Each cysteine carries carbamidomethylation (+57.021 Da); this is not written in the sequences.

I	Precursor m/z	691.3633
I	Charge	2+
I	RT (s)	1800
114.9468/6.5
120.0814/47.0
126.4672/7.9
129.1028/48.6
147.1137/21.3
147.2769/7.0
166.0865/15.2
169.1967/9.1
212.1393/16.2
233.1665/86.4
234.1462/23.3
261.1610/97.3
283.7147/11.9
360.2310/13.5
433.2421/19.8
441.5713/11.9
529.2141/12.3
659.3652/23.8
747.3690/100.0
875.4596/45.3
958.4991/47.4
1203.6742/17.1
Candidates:
- FLVM[Oxidation]KGQEGAASK (99%)
Mods: oxidation on M4
Formula: C60H100N16O19S
Monoisotopic mass: 1380.7071 Da
Error: +3.6 ppm
Organism: Homo sapiens
Observed mass: 1380.712 Da
Order not fixed by the main ion series: F1-L2, G6-E8, G9-A11
Explained peaks: y8 = 747.3690, b2 = 261.1610, a2 = 233.1665, y1-H2O = 129.1028, y10-CH4SO = 958.4991, immonium F = 120.0814, y9 = 875.4596, p-CH4SO++ = 659.3652, y2 = 234.1462, y1 = 147.1137, y5 = 433.2421, b3 = 360.2310

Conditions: The biological source of the sample is Homo sapiens. Peptides were generated by digestion with trypsin. Fragmented using HCD.